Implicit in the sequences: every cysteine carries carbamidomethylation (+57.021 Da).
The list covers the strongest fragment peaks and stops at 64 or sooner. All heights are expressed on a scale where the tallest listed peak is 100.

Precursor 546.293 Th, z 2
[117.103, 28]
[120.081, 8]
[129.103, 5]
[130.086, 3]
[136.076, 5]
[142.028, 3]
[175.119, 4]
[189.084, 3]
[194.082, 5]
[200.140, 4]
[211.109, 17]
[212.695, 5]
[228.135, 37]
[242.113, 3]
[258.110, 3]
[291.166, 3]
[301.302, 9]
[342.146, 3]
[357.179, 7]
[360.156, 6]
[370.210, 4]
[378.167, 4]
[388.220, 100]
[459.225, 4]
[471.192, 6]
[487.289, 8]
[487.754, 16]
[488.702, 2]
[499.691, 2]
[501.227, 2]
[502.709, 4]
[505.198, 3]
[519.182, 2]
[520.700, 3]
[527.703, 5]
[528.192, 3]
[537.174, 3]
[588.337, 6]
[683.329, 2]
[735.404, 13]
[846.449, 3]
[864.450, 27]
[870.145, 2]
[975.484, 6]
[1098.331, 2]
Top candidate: VQEFTVPGSK
Match confidence: 0.99
Modified residues: none; Chemical formula: C49H78N12O16; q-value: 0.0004; Source protein: Fibronectin (FN1, P02751); Organism: Homo sapiens; Measured neutral mass: 1090.571 Da; Cleavage: one end was not made by the enzyme; Stretches of unproven order: V1-Q2, G8-K10
Ions assigned: 120.081 Imm-F, 129.103 y1-H2O, 130.086 y1-NH3, 200.140 a2, 211.109 b2-NH3, 228.135 b2, 242.113 internal PGS, 258.110 internal QE, 291.166 y3, 357.179 b3, 360.156 internal EFT-H2O, 370.210 y4-H2O, 378.167 internal EFT, 388.220 y4, 487.289 y5, 487.754 y9-H2O++, 588.337 y6, 735.404 y7, 864.450 y8, 975.484 y9-NH3

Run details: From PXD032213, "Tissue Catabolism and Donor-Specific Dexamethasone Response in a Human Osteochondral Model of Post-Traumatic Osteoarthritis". The material is from Homo sapiens. An ex vivo human osteochondral explant model of post-traumatic osteoarthritis was used to study how injury plus inflammatory cytokines, with or without dexamethasone, affect cartilage and bone catabolism, and to find biomarkers of disease and drug response. Explants from several donors were left untreated, given dexamethasone, injured and exposed to TNF-alpha/IL-6/sIL-6R, or injured plus cytokines plus dexamethasone for 21 days. Pooled culture medium and cartilage tissue were analysed by label-free proteomics. Sample details: material: articular cartilage; clinical group: normal (Collins grade 0-1); treatment: no treatment; time: 21 days culture; medium: low-glucose phenol red-free DMEM. Enzyme used for proteolysis: trypsin. Fragmentation: HCD; instrument: Q Exactive HF-X.